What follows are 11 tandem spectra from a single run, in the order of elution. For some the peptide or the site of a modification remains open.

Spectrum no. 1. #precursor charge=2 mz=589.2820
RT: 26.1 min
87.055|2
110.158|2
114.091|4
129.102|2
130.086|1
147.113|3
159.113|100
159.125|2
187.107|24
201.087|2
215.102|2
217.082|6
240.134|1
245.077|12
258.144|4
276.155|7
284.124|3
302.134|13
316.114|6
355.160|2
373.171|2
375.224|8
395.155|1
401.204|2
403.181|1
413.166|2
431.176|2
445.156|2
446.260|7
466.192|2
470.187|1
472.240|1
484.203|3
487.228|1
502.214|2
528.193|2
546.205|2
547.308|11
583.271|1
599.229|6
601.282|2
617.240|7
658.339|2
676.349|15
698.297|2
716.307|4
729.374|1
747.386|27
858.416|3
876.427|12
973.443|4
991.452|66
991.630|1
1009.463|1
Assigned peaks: 159.113: a2; 991.452: y9; 747.386: y7; 187.107: b2; 676.349: y6; 302.134: b3; 876.427: y8; 245.077: DE internal; 547.308: y5; 375.224: y3; 446.260: y4; 276.155: y2; 217.082: DE-28 internal; 316.114: DEA internal; 258.144: y2-18; 973.443: y9-18; 147.113: y1; 858.416: y8-18; 484.203: b5-18; 284.124: b3-18; 431.176: b4; 445.156: DEAE internal; 215.102: VD internal; 129.102: y1-18; 658.339: y6-18; 502.214: b5; 401.204: ETAV internal; 413.166: b4-18; 373.171: AETA internal; 201.087: EA internal; 403.181: a4; 729.374: y7-18; 130.086: y1-17; 487.228: y9-18(2+)
Possible identities:
  SVDEAETAVEK | 0.99

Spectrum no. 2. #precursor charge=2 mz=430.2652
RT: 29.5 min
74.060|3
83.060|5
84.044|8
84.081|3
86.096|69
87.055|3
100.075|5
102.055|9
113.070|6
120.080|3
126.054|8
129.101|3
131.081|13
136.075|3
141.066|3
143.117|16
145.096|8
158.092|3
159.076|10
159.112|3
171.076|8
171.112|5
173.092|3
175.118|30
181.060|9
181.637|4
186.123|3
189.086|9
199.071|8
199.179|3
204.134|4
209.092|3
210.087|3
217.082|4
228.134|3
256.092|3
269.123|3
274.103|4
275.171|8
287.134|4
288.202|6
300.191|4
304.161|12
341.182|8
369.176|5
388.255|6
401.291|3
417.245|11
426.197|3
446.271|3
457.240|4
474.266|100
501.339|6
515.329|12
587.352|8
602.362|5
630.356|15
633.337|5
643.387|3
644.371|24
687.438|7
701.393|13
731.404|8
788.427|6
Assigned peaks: 86.096: L/I immonium; 145.096: a2; 341.182: b4-18; 275.171: y3; 687.438: y7; 501.339: y5; 388.255: y4; 204.134: y2; 300.191: SVI internal; 129.101: y1-18; 173.092: b2; 74.060: T immonium; 84.081: K-17 immonium; 186.123: y2-18
Possible identities:
  ATSVIIAGK | 0.80
  another sequence or form | 0.20

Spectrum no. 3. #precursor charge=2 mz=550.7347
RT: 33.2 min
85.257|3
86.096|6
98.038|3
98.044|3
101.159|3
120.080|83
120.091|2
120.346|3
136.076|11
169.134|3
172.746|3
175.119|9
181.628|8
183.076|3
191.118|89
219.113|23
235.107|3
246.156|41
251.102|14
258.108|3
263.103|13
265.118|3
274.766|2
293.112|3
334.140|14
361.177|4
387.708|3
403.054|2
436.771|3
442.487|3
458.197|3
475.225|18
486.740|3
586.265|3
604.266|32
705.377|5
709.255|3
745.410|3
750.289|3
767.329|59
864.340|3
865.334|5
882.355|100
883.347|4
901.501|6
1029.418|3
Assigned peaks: 882.355: y7; 191.118: a2; 120.080: F immonium; 767.329: y6; 246.156: y2; 604.266: y5; 219.113: b2; 475.225: y4; 334.140: b3; 263.103: FD internal; 136.076: Y immonium; 175.119: y1; 865.334: y7-17; 361.177: y3; 235.107: FD-28 internal; 1029.418: y8; 864.340: y7-18; 458.197: y4-17; 265.118: YE-28 internal; 293.112: YE internal
Possible identities:
  AFDYENDAR | 0.99

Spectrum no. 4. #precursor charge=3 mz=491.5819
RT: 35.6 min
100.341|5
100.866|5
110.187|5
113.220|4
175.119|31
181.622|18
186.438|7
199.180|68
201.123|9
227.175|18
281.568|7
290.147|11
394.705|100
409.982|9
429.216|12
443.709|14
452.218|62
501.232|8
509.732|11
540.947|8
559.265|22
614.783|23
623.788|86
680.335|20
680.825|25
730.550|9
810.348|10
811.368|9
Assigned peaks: 394.705: y6(2+); 623.788: y10(2+); 199.180: a2; 452.218: y7(2+); 175.119: y1; 614.783: y10-18(2+); 559.265: y9(2+); 680.335: y11(2+); 227.175: b2; 443.709: y7-17(2+); 290.147: y2; 509.732: y8(2+)
Possible identities:
  IIEVDN(+0.98)NVREDR | 0.95

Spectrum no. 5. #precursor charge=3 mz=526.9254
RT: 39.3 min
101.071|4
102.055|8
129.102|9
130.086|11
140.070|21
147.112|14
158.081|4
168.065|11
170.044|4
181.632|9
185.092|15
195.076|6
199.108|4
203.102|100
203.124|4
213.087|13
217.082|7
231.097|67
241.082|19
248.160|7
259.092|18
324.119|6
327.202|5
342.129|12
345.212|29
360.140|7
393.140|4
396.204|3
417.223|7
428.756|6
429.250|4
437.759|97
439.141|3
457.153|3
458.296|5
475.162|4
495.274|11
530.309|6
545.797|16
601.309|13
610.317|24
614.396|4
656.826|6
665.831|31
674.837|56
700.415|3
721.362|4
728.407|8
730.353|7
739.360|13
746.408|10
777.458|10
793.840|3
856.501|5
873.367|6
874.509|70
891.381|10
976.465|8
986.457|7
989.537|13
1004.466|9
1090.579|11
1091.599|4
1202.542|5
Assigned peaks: 203.102: a2; 437.759: y7(2+); 874.509: y7; 231.097: b2; 674.837: y11(2+); 665.831: y11-18(2+); 345.212: y3; 610.317: y10(2+); 241.082: EE-18 internal; 259.092: EE internal; 545.797: y9(2+); 147.112: y1; 739.360: y12(2+); 213.087: b2-18; 989.537: y8; 601.309: y10-18(2+); 342.129: b3-18; 495.274: y8(2+); 1090.579: y9; 130.086: y1-17; 777.458: y6; 129.102: y1-18; 102.055: E immonium; 728.407: PYRIPT internal; 360.140: b3; 217.082: TD internal; 417.223: PYR internal; 248.160: y2; 730.353: y12-18(2+); 530.309: PYRI internal; 428.756: y7-18(2+); 856.501: y7-18; 458.296: y4; 327.202: y3-18; 199.108: PT internal; 429.250: y7-17(2+); 614.396: y5
Possible identities:
  TEEETDPYRIPTK | 0.99

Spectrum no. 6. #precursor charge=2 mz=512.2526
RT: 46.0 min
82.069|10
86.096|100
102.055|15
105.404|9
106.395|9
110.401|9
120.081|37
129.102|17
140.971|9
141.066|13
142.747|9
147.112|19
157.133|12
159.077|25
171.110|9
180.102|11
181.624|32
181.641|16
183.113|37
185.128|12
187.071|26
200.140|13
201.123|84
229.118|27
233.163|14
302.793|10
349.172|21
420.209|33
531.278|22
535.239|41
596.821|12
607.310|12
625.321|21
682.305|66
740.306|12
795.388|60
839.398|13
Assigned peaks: 86.096: L/I immonium; 201.123: a2; 682.305: y6; 795.388: y7; 535.239: y5; 120.081: F immonium; 420.209: y4; 229.118: b2; 187.071: DA internal; 159.077: AS internal; 349.172: y3; 147.112: y1; 129.102: y1-18; 102.055: a1; 141.066: AS-18 internal
Possible identities:
  EVLFDASDK | 0.99

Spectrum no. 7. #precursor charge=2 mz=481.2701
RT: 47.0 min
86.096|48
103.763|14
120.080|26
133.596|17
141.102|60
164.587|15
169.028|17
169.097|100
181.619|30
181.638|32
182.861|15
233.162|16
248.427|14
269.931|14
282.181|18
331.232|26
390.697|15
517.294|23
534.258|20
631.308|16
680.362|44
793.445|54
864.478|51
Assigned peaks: 169.097: b2; 141.102: a2; 793.445: y7; 864.478: y8; 86.096: L/I immonium; 680.362: y6; 331.232: y3; 517.294: y5; 282.181: b3; 631.308: b6
Possible identities:
  PALYGELAK | 0.99

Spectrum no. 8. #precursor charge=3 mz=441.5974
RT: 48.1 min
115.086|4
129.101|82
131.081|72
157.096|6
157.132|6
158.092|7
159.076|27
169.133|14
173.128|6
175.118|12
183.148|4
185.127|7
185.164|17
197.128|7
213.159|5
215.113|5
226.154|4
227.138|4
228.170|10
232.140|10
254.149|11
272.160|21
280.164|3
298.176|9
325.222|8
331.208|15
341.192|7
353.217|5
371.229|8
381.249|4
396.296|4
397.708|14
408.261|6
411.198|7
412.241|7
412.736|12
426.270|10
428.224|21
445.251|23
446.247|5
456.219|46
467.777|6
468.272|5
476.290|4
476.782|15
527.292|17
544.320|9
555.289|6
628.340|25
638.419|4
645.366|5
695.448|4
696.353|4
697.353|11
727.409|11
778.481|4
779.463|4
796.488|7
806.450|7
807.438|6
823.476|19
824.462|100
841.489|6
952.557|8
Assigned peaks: -
Possible identities: no confident match

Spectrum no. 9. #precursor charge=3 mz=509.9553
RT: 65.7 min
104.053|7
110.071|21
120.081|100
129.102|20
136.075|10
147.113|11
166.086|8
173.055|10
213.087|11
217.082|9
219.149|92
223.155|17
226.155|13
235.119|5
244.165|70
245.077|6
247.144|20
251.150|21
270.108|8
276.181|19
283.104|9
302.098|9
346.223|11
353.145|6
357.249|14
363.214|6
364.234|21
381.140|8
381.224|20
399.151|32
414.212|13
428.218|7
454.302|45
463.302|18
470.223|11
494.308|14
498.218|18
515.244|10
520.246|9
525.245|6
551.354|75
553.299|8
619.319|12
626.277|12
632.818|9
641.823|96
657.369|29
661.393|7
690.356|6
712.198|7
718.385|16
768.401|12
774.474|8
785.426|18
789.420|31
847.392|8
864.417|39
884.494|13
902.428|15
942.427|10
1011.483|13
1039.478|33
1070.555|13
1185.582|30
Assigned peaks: 551.354: y5; 454.302: y4; 864.417: b8; 251.150: b2; 364.234: b3; 110.071: H immonium; 129.102: y1-18; 276.181: y5(2+); 463.302: b4; 223.155: a2; 357.249: y3; 147.113: y1; 346.223: b3-18; 847.392: b8-17
Possible identities:
  HIIVNGDDIPPPIK | 0.95

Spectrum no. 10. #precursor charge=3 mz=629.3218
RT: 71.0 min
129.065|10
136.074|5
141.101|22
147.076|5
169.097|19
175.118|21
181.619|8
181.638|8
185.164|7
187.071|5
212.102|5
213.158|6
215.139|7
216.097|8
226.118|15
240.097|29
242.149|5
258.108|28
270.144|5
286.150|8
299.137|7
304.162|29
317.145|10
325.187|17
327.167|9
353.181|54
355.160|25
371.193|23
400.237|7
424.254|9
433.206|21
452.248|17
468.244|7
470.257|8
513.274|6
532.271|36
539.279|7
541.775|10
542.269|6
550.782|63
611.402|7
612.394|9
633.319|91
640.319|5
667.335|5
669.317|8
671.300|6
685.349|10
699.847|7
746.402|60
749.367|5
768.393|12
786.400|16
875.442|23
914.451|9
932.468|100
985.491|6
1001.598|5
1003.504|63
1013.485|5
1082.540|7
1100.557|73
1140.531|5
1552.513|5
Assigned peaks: 932.468: y8; 633.319: y5; 1100.557: y10; 1003.504: y9; 550.782: y10(2+); 746.402: y6; 353.181: b3-18; 532.271: y4; 240.097: b2-18; 304.162: y2; 258.108: b2; 355.160: PAGE internal; 371.193: b3; 875.442: y7; 141.101: PA-28 internal; 433.206: y3; 175.118: y1; 169.097: PA internal; 452.248: b4-18; 786.400: b8; 226.118: PAG internal; 768.393: b8-18; 685.349: b7; 317.145: SGAT internal; 541.775: y10-18(2+); 129.065: GA internal; 914.451: y8-18; 327.167: GATP internal; 286.150: y2-18; 216.097: SGA internal; 470.257: b4; 1082.540: y10-18; 468.244: PAGEL internal; 539.279: b5-18; 699.847: y14-18(2+); 185.164: LV-28 internal; 215.139: LT internal; 542.269: y10-17(2+); 213.158: LV internal; 985.491: y9-18; 667.335: b7-18; 187.071: GE internal; 270.144: ATP internal; 242.149: QL internal
Possible identities:
  EQLVSGATPAGELTVEER | 0.99

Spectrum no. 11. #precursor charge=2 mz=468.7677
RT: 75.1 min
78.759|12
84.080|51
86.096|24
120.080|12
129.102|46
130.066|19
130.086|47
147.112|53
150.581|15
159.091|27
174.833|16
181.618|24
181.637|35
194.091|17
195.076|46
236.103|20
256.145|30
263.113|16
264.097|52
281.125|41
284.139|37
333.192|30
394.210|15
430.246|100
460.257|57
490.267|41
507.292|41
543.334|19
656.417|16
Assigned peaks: 430.246: y3; 460.257: precursor-17(2+); 147.112: y1; 264.097: b3-17; 84.080: K-17 immonium; 130.086: y1-17; 195.076: b2-17; 129.102: y1-18; 507.292: b5; 281.125: b3; 490.267: b5-17; 284.139: PW internal; 333.192: y2; 256.145: PW-28 internal; 159.091: W immonium; 86.096: L/I immonium; 543.334: y4; 194.091: b2-18; 656.417: y5; 263.113: b3-18; 394.210: b4
Possible identities:
  NPS(-18.01)LLPWK | 0.80
  another sequence or form | 0.20

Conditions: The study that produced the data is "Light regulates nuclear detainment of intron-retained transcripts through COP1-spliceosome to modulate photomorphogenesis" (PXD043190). The material is from Arabidopsis thaliana. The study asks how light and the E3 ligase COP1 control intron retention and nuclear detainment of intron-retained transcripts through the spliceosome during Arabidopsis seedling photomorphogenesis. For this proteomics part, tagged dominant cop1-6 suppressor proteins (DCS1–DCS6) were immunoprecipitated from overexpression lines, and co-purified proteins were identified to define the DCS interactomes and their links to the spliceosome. Sample details: genotype: DCS2 overexpression (YFP tag); treatment: immunoprecipitation bait DCS2 (YFP tag). Enzymatic digestion was performed using trypsin. Mass spectrometer: Orbitrap Fusion. Fragmentation method: HCD.